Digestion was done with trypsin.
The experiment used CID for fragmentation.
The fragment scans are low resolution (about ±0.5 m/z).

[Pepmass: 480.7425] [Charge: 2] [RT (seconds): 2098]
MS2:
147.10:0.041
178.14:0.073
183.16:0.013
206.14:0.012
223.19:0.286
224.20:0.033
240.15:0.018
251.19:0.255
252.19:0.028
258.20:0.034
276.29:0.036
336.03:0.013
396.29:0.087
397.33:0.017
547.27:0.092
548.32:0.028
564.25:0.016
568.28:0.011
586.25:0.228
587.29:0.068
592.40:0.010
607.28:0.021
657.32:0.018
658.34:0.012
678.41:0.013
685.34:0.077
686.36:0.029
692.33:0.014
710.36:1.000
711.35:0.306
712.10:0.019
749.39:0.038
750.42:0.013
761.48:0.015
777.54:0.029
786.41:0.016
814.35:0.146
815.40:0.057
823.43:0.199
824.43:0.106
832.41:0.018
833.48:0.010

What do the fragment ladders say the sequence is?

The precursor m/z of 480.7425 at charge 2+ translates to a neutral mass of 959.470 Da.

y-ion ladder, read starting at the C-terminus, from H2O plus a proton (19.018):
y1 147.10: +128.08 = K/Q
y2 276.29: +129.19 = E
y? 547.27: +270.98 = maybe D + R; order not shown
y? 710.36: +163.09 = Y
y? 823.43: +113.07 = L/I
Step from the final y ion to the whole peptide (MH+): 137.05 = H

b series | from N-terminus | start H+ (1.007):
b2 251.19: +250.18 = maybe H + L/I, or S + Y; order not shown
b? 586.25: +335.06 = an open gap
b? 685.34: +99.09 = V
b? 814.35: +129.01 = E
Beyond the last b ion, up to the whole peptide (MH+, less water): 128.12 = K/Q

The complement of y 547.27 lies 172.03 from b 586.25: maybe A + T, or D + G; order not shown

That gives HLY[gap 172.03]VE(K/Q); these steps do not settle the rest. Each L may be isoleucine.

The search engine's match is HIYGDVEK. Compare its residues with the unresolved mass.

GD weighs 172.048, for the gap of 172.03.
Peptide mass: 959.471 Da (calculated).

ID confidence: secure
What each peak is:
147.10 → y(1)
223.19 → a(2)
251.19 → b(2)
258.20 → y(2)-H2O
276.29 → y(2)
396.29 → b(3)-H2O
397.33 → b(3)-H2O iso1
547.27 → y(5)
548.32 → y(5) iso1
586.25 → b(5)
587.29 → b(5) iso1
685.34 → b(6)
686.36 → b(6) iso1
710.36 → y(6)
711.35 → y(6) iso1
814.35 → b(7)
815.40 → b(7) iso1
823.43 → y(7)
824.43 → y(7) iso1